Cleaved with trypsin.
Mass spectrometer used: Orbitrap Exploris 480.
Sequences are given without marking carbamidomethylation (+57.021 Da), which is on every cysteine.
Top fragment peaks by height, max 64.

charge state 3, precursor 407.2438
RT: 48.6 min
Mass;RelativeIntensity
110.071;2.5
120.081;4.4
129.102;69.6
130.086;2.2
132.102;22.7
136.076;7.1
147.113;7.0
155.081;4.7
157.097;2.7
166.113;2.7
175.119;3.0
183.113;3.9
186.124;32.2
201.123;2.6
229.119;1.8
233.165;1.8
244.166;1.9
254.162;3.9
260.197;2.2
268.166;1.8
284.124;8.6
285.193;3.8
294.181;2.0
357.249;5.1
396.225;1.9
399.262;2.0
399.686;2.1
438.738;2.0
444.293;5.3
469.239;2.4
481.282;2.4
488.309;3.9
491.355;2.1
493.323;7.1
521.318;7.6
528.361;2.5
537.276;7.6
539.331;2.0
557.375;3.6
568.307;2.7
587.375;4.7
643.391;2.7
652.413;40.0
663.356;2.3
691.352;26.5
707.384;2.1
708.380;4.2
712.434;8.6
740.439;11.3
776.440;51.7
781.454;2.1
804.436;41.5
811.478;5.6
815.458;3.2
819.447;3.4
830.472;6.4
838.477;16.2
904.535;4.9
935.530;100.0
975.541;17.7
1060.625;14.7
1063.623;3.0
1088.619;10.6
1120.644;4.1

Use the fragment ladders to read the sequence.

The 3+ precursor ion, m/z 407.2438, has neutral mass 1218.710 Da.

Take water plus a proton (19.018) as the start and read the y series from the C-terminus:
y1 132.102: +113.084 = L/I
y? 399.262: +267.160 = a stretch of undetermined residues
y? 652.413: +253.151 = a mass that would fit P + R
y? 781.454: +129.041 = E
y? 838.477: +57.023 = G
y? 935.530: +97.053 = P
y? 1063.623: +128.093 = K
y? 1120.644: +57.021 = G
How far from the last y ion to MH+? 99.07 = V

From a start of one proton (1.007), the b ions read from the N-terminal end:
b? 157.097: +156.090 = a mass that would fit R, or G + V
b? 285.193: +128.096 = K
b? 568.307: +283.114 = a mass that would fit P + W
b? 975.541: +407.234 = a stretch of undetermined residues
b? 1088.619: +113.078 = L/I
From the final b ion to the full peptide (MH+, water subtracted): 113.09 = L/I

Joining the ladders at b 975.541 and y 399.262: 154.08 = a mass that would fit G + P

That gives VGKPGE<gap 253.151><gap 154.08>LL; these steps do not settle the rest. Leu and Ile weigh the same, so both are written L.

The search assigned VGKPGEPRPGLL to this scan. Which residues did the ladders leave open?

PR accounts for the 253.151 gap (calc. 253.154).
PG accounts for the 154.08 gap (calc. 154.074).
Total: 1218.708 Da calculated, 1218.710 Da from the precursor.

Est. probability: 0.99
Explained peaks: a2 at 129.102, y1 at 132.102, int. PG at 155.081, b2 at 157.097, b4-NH3++ at 183.113, int. GK at 186.124, int. PR at 254.162, b3-NH3 at 268.166, int. PGE at 284.124, b3 at 285.193, y4 at 399.262, int. PRPGL at 521.318, int. PGEPR at 537.276, b6 at 568.307, y6 at 652.413, y7 at 781.454, b8-NH3 at 804.436, y8 at 838.477, y9 at 935.530, b10 at 975.541, a11 at 1060.625, y10 at 1063.623, b11 at 1088.619, y11 at 1120.644